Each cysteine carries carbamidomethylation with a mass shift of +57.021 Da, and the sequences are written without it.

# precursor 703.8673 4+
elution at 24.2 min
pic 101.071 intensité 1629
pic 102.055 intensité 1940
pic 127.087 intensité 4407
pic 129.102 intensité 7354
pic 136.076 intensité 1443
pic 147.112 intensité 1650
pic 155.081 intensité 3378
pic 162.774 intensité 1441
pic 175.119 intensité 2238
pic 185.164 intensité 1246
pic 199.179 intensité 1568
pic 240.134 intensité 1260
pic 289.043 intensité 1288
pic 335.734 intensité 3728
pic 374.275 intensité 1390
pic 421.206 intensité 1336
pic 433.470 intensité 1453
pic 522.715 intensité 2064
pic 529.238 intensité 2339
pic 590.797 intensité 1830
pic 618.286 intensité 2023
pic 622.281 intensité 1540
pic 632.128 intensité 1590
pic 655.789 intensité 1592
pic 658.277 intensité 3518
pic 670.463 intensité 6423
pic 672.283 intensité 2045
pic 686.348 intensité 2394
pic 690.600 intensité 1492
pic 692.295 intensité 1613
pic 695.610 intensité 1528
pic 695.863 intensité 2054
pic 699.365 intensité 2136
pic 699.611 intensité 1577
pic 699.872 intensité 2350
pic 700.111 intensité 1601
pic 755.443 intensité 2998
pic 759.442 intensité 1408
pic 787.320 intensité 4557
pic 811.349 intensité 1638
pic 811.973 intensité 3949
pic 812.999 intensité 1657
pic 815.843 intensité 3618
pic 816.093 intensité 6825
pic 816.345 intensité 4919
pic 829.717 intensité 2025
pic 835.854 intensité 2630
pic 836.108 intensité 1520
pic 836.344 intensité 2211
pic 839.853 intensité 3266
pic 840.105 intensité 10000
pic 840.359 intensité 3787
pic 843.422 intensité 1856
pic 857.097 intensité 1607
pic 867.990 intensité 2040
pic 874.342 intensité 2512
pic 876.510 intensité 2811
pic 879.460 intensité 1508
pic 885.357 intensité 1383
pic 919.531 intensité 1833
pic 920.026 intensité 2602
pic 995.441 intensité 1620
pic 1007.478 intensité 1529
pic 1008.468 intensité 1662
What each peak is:
ion	m/z
y1 +K	147.112
y3 +KV	374.275
y6 +PAK	670.463
y6^2+	335.734
y13^2+	755.443
y14^2+ +I	811.973
y16^2+ +SQ	919.531
b4	529.238
b5 +E	658.277
b6 +E	787.320
b7 +S	874.342
b17^2+	1007.478
y1-18	129.102
b9-18^2+	522.715
precursor-18^4+	699.365
precursor-17^4+	699.611
imm(Q)	101.071
imm(E)	102.055
y16^2+ isotope	920.026
First choice: RNEEEESTSQIERPLSQEPAKKVK (90%)
Modified residues: none
Molecular formula: C117H198N36O44
Intensity explained: 35%
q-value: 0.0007
Protein match: RNA-binding protein 34 (RBM34, P42696)
Taxon: Homo sapiens
Residues whose order the peaks leave open: R1-E4, S9-Q10, E12-Q17, P19-K21, K22-V23

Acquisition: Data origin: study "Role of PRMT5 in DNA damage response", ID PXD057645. Organism: Homo sapiens. Digested with trypsin. The peptide ions were fragmented by HCD; the mass spectrometer was Orbitrap Exploris 240.